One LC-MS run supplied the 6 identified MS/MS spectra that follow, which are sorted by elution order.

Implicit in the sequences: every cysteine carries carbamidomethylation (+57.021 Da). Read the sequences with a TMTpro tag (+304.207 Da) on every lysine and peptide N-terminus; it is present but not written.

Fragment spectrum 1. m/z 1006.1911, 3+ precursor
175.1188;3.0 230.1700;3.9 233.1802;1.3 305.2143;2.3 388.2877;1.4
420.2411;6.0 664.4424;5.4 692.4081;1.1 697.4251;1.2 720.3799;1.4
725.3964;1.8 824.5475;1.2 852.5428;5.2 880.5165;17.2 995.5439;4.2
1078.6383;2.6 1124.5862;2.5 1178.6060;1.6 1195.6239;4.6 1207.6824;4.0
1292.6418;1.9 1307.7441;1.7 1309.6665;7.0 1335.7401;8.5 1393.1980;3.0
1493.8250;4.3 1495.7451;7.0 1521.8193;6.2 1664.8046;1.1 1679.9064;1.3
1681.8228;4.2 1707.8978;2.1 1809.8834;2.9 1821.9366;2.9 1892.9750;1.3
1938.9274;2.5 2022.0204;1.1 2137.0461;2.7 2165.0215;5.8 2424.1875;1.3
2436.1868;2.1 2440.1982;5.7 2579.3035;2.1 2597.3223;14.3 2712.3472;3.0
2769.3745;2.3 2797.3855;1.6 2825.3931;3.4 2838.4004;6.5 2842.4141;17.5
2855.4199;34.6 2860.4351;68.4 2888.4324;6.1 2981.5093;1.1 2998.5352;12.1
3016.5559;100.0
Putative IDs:
1. DKPEEQWWNAEDSEGKR	high
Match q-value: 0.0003 | Protein match: Adapter molecule crk (Crk, Q63768) | Taxon: Rattus norvegicus
Peak annotations:
y1: 175.12
y3: 664.44
y5: 880.52
y6: 995.54
y7: 1124.59
y8: 1195.62
y9: 1309.67
y10: 1495.75
y11: 1681.82
y12: 1809.88
y13: 1938.93
y15: 2165.02
y16: 2597.32
b1: 420.24
b2: 852.54
b4: 1078.64
b5: 1207.68
b6: 1335.74
b7: 1521.82
b8: 1707.90
b9: 1821.94
b10: 1892.98
b11: 2022.02
b12: 2137.05
y8-NH3: 1178.61
y9-NH3: 1292.64
y11-NH3: 1664.80
y16-H2O: 2579.30
a2: 824.55
a6: 1307.74
a7: 1493.83
a8: 1679.91
precursor: 3016.56
intact tag: 305.21

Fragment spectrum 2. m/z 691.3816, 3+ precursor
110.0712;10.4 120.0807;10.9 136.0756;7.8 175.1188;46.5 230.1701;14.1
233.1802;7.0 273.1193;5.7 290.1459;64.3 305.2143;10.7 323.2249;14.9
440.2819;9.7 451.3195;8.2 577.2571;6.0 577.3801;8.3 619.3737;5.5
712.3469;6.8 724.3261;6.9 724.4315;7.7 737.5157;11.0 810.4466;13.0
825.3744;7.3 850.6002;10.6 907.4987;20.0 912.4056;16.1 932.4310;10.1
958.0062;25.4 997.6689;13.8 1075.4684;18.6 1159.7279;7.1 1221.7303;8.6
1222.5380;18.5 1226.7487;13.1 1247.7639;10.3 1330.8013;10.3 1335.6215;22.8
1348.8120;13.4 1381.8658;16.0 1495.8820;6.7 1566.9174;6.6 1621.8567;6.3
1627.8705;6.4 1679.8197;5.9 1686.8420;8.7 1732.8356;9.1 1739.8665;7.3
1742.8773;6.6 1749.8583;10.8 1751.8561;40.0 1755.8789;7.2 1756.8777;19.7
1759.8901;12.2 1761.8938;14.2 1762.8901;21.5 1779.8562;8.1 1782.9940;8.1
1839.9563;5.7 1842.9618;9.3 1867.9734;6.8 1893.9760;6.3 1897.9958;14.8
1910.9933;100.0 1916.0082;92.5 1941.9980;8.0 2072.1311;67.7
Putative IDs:
1. KLFYSTFATDDR	high
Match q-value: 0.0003 | Protein match: Enoyl-CoA hydratase, mitochondrial (Echs1, P14604) | Taxon: Rattus norvegicus
Peak annotations:
y1: 175.12
y2: 290.15
y5: 577.26
y6: 724.33
y7: 825.37
y8: 912.41
y9: 1075.47
y10: 1222.54
y11: 1335.62
b1: 737.52
b2: 850.60
b3: 997.67
b5: 1247.76
b6: 1348.81
b7: 1495.88
b8: 1566.92
b10: 1782.99
y2-NH3: 273.12
b6-H2O: 1330.80
precursor: 2072.13
imm F: 120.08
imm Y: 136.08
intact tag: 305.21

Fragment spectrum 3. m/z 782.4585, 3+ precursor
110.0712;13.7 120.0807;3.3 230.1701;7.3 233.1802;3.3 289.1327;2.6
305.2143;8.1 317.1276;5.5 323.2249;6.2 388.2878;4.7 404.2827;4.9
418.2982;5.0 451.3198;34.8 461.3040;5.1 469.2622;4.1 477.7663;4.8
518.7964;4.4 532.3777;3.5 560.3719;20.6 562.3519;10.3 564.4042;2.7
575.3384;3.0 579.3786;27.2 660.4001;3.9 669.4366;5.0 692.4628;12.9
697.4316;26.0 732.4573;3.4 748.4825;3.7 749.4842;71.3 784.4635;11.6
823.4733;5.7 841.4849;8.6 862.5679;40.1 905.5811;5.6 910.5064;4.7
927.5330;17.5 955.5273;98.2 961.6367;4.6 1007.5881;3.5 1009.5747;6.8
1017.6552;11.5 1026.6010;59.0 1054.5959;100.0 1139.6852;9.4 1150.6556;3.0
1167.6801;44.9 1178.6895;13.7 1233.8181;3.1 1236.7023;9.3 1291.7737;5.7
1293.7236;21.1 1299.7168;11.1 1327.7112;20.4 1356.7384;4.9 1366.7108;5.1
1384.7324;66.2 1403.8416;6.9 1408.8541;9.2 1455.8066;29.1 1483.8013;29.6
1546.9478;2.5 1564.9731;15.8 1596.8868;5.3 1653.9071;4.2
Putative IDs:
1. VGVHSGNVLCGVIGLQK	high
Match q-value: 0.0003 | Protein match: Adenylate cyclase type 2 (Adcy2, P26769) | Taxon: Rattus norvegicus
Peak annotations:
y1: 451.32
y2: 579.38
y3: 692.46
y4: 749.48
y5: 862.57
y6: 961.64
y8: 1178.69
y9: 1291.77
b1: 404.28
b2: 461.30
b3: 560.37
b4: 697.43
b5: 784.46
b6: 841.48
b7: 955.53
b8: 1054.60
b9: 1167.68
b10: 1327.71
b11: 1384.73
b12: 1483.80
b13: 1596.89
b14: 1653.91
y2-NH3: 562.35
y4-NH3: 732.46
b6-H2O: 823.47
b7-H2O++: 469.26
b8-H2O++: 518.80
b9-NH3: 1150.66
b9-H2O++: 575.34
b11-H2O: 1366.71
a3: 532.38
a4: 669.44
a7: 927.53
a8: 1026.60
a9: 1139.69
a10: 1299.72
a11: 1356.74
a12: 1455.81
int. CGV: 317.13
imm H: 110.07
intact tag: 305.21

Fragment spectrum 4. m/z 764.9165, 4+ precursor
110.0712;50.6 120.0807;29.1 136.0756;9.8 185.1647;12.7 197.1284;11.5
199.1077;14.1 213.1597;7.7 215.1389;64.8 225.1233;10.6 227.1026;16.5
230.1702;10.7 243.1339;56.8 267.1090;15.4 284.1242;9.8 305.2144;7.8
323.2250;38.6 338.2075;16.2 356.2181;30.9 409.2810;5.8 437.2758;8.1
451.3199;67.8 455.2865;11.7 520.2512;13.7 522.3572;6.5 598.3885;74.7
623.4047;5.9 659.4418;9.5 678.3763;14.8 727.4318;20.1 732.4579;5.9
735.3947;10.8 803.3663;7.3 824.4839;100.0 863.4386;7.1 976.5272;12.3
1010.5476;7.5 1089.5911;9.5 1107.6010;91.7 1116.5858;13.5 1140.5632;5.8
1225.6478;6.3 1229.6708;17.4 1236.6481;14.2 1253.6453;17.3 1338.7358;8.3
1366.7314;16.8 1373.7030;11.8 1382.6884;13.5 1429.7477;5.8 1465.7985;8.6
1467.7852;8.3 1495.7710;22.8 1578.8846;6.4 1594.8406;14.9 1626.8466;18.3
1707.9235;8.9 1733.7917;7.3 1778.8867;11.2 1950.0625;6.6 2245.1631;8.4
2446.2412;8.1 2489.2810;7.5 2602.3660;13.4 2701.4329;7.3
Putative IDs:
1. ELLVIELSDNPGVHEPGEPEFK	fairly high
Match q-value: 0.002 | Protein match: Carboxypeptidase E (Cpe, P15087) | Taxon: Rattus norvegicus
Peak annotations:
y1: 451.32
y2: 598.39
y3: 727.43
y4: 824.48
y6: 1010.55
y7: 1107.60
y8: 1236.65
y9: 1373.70
y12: 1626.85
b15: 1950.06
y7-H2O: 1089.59
int. LV-CO: 185.16
int. EP-CO: 199.11
int. LV: 213.16
int. IE-CO: 215.14
int. IE-H2O: 225.12
int. EP: 227.10
int. IE: 243.13
int. HE: 267.11
int. EPG: 284.12
int. IEL-H2O: 338.21
int. IEL: 356.22
int. LVIE: 455.29
int. PGVHE: 520.25
imm H: 110.07
imm F: 120.08
intact tag: 305.21

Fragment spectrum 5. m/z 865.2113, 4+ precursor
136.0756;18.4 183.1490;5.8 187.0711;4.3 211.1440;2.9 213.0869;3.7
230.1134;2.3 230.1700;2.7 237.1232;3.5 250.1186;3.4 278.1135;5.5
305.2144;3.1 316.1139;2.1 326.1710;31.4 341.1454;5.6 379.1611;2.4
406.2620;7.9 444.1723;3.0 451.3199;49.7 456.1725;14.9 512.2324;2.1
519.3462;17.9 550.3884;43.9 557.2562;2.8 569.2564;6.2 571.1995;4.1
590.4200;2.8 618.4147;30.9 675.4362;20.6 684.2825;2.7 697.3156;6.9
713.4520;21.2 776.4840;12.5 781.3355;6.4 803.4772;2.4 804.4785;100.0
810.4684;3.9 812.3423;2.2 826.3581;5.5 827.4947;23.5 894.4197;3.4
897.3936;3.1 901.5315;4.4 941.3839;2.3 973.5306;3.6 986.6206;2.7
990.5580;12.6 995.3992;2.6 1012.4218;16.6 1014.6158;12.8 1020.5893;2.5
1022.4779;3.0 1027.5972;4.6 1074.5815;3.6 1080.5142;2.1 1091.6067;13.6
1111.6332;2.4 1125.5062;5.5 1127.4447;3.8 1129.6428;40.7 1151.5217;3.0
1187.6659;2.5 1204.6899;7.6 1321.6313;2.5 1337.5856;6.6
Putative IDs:
1. TLVGEPLDPDQDLQEADILTYNYVK	high
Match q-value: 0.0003
Peak annotations:
y1: 451.32
y2: 550.39
y3: 713.45
y4: 827.49
y5: 990.56
y6: 1091.61
y7: 1204.69
b1: 406.26
b2: 519.35
b3: 618.41
b4: 675.44
b5: 804.48
b6: 901.53
b7: 1014.62
b8: 1129.64
y4-NH3: 810.47
y5-NH3: 973.53
y6-NH3: 1074.58
y7-NH3: 1187.67
b8-H2O: 1111.63
a3: 590.42
a5: 776.48
a7: 986.62
int. PL-CO: 183.15
int. GE: 187.07
int. PL: 211.14
int. DP: 213.09
int. YN-CO: 250.12
int. YN: 278.11
int. EAD: 316.11
int. PLD: 326.17
int. PDQ: 341.15
int. TYN: 379.16
int. QEAD: 444.17
int. DPDQ: 456.17
int. PDQDL: 569.26
int. PDQDLQ: 697.32
imm Y: 136.08
intact tag: 305.21

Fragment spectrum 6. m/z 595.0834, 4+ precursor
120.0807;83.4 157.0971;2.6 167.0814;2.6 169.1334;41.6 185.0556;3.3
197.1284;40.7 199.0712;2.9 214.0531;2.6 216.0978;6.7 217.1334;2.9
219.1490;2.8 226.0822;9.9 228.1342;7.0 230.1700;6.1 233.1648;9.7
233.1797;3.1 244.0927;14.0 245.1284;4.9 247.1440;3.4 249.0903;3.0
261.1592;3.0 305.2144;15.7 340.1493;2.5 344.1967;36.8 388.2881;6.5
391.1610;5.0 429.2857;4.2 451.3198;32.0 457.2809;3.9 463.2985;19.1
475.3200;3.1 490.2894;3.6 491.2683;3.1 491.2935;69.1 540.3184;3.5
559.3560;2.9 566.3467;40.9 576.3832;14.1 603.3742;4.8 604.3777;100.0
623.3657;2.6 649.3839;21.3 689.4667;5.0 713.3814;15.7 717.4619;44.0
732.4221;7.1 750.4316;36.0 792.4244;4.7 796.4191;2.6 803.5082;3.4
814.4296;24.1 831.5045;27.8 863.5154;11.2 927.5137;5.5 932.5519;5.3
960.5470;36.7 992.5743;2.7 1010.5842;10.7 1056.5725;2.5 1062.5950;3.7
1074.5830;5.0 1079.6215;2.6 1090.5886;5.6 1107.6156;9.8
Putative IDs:
1. WLLNEFPVFITM[Oxidation]DK	high
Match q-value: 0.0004 | Protein match: Contactin-1 (Cntn1, Q63198) | Taxon: Rattus norvegicus
Peak annotations:
y1: 451.32
y2: 566.35
y3: 713.38
y4: 814.43
y5: 927.51
y6: 1074.58
b1: 491.29
b2: 604.38
b3: 717.46
b4: 831.50
b5: 960.55
b6: 1107.62
y3-CH4SO: 649.38
y4-CH4SO: 750.43
y4-H2O: 796.42
y5-CH4SO: 863.52
y6-CH4SO: 1010.58
y6-H2O: 1056.57
b6-NH3: 1090.59
a1: 463.30
a2: 576.38
a3: 689.47
a4: 803.51
a5: 932.55
a6: 1079.62
int. PV-CO: 169.13
int. PV: 197.13
int. NE-CO: 216.10
int. FP-CO: 217.13
int. VF-CO: 219.15
int. NE-H2O: 226.08
int. LN: 228.13
int. FI-CO: 233.16
int. NE: 244.09
int. FP: 245.13
int. VF: 247.14
int. TM[Oxidation]: 249.09
int. FI: 261.16
int. FPV: 344.20
int. NEF: 391.16
int. PVFI: 457.28
int. FPVF: 491.27
imm F: 120.08
intact tag: 305.21

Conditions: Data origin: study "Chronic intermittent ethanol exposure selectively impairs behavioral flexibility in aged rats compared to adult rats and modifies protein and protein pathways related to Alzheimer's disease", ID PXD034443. Species of origin: Rattus norvegicus. The sample: material: hippocampus; time: young adult (8 weeks old at start); tmt mix: ethanol gavage and water gavage rats; fraction: 19. The digesting enzyme was trypsin. Instrument | Q Exactive HF.